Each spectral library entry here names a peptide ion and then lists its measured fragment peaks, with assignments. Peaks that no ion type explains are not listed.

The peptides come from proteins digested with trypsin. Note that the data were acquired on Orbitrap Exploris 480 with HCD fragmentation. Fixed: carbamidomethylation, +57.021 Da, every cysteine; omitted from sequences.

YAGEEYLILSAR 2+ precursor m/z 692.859
136.0755 100 imm(Y)
159.0772 10 int. SA
175.1189 32 y1
187.0729 10 int. GE
201.1244 14 int. LS
207.1138 38 a2
227.1756 11 int. LI
235.1074 22 b2
292.1314 12 b3
333.1887 10 y3
446.2699 17 y4
559.3582 20 y5
672.4439 26 y6
835.5003 23 y7
964.5509 21 y8
1150.5968 44 y10
1221.6412 11 y11
Match probability: 99%